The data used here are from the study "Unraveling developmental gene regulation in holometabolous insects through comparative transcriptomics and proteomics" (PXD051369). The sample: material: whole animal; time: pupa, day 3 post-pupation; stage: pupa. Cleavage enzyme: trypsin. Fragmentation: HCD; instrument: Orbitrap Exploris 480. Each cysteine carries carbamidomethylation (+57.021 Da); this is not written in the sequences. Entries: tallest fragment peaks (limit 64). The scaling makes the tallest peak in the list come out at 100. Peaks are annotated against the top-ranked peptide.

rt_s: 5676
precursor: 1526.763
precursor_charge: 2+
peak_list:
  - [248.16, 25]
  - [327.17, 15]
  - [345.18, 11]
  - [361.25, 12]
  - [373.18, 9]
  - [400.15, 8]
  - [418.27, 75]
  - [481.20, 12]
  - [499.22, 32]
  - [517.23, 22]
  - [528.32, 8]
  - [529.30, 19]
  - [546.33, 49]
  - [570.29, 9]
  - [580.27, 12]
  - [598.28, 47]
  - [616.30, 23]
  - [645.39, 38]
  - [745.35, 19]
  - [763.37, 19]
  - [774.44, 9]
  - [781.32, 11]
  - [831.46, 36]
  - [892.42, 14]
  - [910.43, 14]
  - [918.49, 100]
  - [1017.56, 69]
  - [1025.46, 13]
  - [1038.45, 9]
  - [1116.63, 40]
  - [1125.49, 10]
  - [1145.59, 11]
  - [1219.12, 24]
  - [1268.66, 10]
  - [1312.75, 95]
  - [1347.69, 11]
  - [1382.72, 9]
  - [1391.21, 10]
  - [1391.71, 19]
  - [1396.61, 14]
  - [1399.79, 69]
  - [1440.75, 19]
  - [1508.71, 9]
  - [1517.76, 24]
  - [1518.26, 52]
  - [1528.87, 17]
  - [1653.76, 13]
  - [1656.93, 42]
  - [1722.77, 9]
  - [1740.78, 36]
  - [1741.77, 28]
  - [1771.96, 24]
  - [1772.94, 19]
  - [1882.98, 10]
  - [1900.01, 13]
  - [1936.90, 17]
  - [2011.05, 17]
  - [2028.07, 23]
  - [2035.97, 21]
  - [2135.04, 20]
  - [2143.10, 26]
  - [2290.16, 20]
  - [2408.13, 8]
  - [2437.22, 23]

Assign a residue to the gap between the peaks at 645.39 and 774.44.
Gap 129.05: glutamate (E), residue mass 129.04.

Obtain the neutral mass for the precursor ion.
That works out to 3051.511 Da: (m/z − 1.00728) × 2.

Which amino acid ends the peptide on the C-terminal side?
Lysine (K).

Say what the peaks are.
y2 +TK 248.16
y3 +L 361.25
y4 +G 418.27
y5 +Q 546.33
y6 +V 645.39
y7 +E 774.44
y8 +G 831.46
y9 +S 918.49
y10 +V 1017.56
y11 +V 1116.63
y13 +PV 1312.75
y14 +S 1399.79
y16 +EK 1656.93
y17 +D 1771.96
y18 +Q 1900.01
y19 +Q 2028.07
y20 +D 2143.10
y21 +F 2290.16
y21^2 1145.59
y22 +F 2437.22
y22^2 1219.12
y23^2 +V 1268.66
y25^2 +GT 1347.69
y26^2 +S 1391.21
y27^2 +V 1440.75
b6 517.23
b7 +V 616.30
b8 +F 763.37
b9 +F 910.43
b10 +D 1025.46
b13 +QQD 1396.61
b15 +EK 1653.76
b16 +S 1740.78
b18 +PV 1936.90
b19 +V 2035.97
b20 +V 2135.04
b23 +SGE 2408.13
y5-H2O 528.32
y5-NH3 529.30
y18-NH3 1882.98
y19-NH3 2011.05
b6-H2O 499.22
b7-H2O 598.28
b8-H2O 745.35
b9-H2O 892.42
b16-H2O 1722.77
precursor-H2O^2 1517.76
precursor-NH3^2 1518.26
int EKS-H2O 327.17
int EKS 345.18
y26^2+i 1391.71

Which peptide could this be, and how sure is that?
GDVSGTVFFDQQDEKSPVVVSGEVQGLTK [secure]

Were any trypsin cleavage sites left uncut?
n = 1; after K15.

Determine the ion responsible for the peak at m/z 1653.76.
mz=1653.76; ion=b15; description=the first 15 residues (GDVSGTVFFDQQDEK), charge 1+